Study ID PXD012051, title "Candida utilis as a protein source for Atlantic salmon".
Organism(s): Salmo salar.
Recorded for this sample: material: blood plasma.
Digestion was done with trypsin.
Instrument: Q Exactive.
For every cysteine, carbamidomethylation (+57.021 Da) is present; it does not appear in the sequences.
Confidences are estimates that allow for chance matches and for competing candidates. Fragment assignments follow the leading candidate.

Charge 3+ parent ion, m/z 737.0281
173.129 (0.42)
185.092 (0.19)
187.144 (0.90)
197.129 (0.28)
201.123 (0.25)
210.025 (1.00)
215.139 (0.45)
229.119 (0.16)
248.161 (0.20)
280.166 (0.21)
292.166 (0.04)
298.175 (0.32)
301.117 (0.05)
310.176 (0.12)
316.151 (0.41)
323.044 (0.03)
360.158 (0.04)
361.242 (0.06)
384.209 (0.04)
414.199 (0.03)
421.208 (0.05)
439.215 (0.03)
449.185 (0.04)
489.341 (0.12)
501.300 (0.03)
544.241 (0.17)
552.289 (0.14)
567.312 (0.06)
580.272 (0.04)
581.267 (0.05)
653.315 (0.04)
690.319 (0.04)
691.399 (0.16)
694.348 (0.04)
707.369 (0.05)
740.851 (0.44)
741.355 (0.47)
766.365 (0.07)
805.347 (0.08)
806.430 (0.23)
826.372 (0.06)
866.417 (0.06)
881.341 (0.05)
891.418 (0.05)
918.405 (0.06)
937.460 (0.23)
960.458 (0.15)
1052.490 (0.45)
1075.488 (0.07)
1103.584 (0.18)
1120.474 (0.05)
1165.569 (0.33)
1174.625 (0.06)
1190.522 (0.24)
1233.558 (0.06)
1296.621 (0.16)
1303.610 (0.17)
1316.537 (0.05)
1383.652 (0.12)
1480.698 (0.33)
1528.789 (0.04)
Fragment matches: int(PS) = 185.09, a(2) = 187.14, b(2)-H2O = 197.13, int(LD-CO) = 201.12, b(2) = 215.14, int(LD) = 229.12, y(2) = 248.16, b(3)-H2O = 298.18, int(MLD) = 360.16, y(3) = 361.24, int(IEGN) = 414.20, y(4) = 489.34, int(PSMLD) = 544.24, y(6) = 691.40, y(13)++ = 740.85, y(13)++ 13C = 741.36, y(7) = 806.43, y(15)++ = 826.37, y(8) = 937.46, y(9) = 1052.49, y(10) = 1165.57, y(11) = 1296.62, y(12) = 1383.65, y(13) = 1480.70
Candidate peptides:
1. ITTIEGNPSMLDMDSDKITK - 99%
Mods: none
Elemental formula: C92H157N23O35S2
Matched intensity: 58%
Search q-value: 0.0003
From protein: Periostin isoform X1 (LOC106612876, A0A1S3T049)
Location: 776-795
Organism: Salmo salar
Precursor neutral mass: 2208.062 Da
Residues whose order the peaks leave open: I1-T2, T3-E5, G6-N7, S15-D16, T19-K20